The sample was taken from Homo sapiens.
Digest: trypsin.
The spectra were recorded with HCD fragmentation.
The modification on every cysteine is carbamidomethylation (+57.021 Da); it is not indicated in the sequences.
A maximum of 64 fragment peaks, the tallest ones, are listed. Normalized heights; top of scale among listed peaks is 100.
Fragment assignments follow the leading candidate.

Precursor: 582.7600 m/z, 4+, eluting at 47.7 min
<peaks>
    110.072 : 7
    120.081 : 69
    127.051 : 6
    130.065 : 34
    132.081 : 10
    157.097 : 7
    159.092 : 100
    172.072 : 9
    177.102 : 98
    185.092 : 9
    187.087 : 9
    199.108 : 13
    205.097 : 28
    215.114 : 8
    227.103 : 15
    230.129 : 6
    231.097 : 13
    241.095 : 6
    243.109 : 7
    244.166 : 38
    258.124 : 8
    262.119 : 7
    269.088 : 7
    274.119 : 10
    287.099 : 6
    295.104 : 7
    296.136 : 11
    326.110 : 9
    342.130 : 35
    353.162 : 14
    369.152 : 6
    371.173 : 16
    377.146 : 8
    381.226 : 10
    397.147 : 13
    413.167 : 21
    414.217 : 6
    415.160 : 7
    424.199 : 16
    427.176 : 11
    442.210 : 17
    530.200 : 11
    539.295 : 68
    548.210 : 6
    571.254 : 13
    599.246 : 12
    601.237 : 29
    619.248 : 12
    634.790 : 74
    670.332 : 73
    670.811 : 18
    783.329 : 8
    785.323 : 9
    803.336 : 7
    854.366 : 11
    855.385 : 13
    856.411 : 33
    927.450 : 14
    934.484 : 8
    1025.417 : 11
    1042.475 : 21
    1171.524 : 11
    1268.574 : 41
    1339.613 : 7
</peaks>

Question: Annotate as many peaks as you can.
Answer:
159.092,immonium W
177.102,a2
634.790,y11++
670.332,y6
120.081,immonium F
539.295,y5
1268.574,y11
244.166,y2
342.130,internal PED
856.411,y7
601.237,b8-H2O
205.097,b2
413.167,internal APED
1042.475,y9
442.210,internal APSW
371.173,internal PSW
227.103,internal PE
353.162,internal PSW-H2O
927.450,y8
855.385,y15++
199.108,internal PE-CO
599.246,internal PEDAW
619.248,b8
530.200,b7-H2O
1171.524,y10
296.136,internal GTH
427.176,internal MGTH
274.119,internal SW
381.226,y3
785.323,b10-H2O
185.092,internal PS
172.072,internal GGG
187.087,b2-H2O
258.124,internal WA
377.146,b4
262.119,b3
1339.613,y12
110.072,immonium H
243.109,internal GGGA
157.097,internal PS-CO
803.336,b10
548.210,b7
230.129,internal WA-CO
287.099,internal GDGG

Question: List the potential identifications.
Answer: GFGDGGGAPSWAPEDAWMGTHPK (secure, 99%)

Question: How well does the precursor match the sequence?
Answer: The calculated value is m/z 582.7589, and the resulting error is +1.9 ppm.

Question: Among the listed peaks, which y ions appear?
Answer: y2, y3, y5, y6, y7, y8, y9, y10, y11, y12 and y15.

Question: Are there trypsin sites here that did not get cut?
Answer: It has none.

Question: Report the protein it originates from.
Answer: tRNA-splicing endonuclease subunit Sen15 (TSEN15, Q8WW01), residues 23 to 45.